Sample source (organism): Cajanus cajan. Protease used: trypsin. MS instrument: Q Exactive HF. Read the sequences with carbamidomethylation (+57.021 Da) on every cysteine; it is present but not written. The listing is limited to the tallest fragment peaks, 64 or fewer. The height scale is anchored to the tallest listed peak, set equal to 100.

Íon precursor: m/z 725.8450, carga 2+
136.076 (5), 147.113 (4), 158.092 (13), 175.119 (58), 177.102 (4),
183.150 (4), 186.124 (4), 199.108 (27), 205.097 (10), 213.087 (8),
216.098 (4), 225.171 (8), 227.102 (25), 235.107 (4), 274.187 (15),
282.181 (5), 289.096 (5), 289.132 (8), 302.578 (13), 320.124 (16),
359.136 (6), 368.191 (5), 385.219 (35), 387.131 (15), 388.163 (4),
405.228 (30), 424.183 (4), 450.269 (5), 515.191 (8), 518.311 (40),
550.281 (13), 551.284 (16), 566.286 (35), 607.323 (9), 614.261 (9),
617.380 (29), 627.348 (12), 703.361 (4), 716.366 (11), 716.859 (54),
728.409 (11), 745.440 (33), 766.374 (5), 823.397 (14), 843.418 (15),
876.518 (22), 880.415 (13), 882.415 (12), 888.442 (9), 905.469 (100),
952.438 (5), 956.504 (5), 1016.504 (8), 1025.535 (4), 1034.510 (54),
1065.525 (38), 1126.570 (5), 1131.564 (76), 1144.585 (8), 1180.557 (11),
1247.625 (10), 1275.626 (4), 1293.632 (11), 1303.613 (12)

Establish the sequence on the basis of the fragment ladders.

The precursor sits at m/z 725.8450 with charge 2+, so the neutral mass is 1449.675 Da.

From a start of water plus a proton (19.018), the y ions read from the C-terminal end:
y1 175.119: +156.101 = R
y2 274.187: +99.068 = V
y3 405.228: +131.041 = M
y4 518.311: +113.083 = L/I
y5 617.380: +99.069 = V
y6 745.440: +128.060 = Q
y7 905.469: +160.029 = C(+57.02)
y8 1034.510: +129.041 = E
y9 1131.564: +97.054 = P
y11 1303.613: +172.049 = tentatively D + G, order unknown
Delta (MH+ - last y): 147.07 = F

The b-ion series, read from the N-terminus, with a start of 1.007 (one proton):
b2 205.097: +204.090 = tentatively F + G, order unknown
b3 320.124: +115.027 = D

Given the precursor mass, the b ion at 205.097 and the y ion at 1303.613 break bonds that are 57.02 apart: G

The match is the peptide FGDPECQVLMVR. Its calculated mass is 1449.674 Da. The steps do not tell L from I, so the letters chosen there are not shown by the ladders.

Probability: 0.99
Peak annotations: 158.092 y1-17, 175.119 y1, 177.102 a2, 199.108 int(PE-28), 205.097 b2, 213.087 int(DP), 227.102 int(PE), 274.187 y2, 289.096 int(CQ), 320.124 b3, 387.131 int(PEC), 388.163 int(CQV), 405.228 y3, 515.191 int(PECQ), 518.311 y4, 566.286 y9^2+, 614.261 int(PECQV), 617.380 y5, 728.409 y6-17, 745.440 y6, 888.442 y7-17, 905.469 y7, 1016.504 y8-18, 1034.510 y8, 1131.564 y9, 1303.613 y11
Probably mixed in: RLDLESELSTMR, 2+, precursor 725.37. Ions: 385.219 b3, 607.323 y5, 627.348 b5, 823.397 y7, 843.418 b7, 952.438 y8, 956.504 b8, 1065.525 y9, 1144.585 b10, 1180.557 y10, 1275.626 b11, 1293.632 y11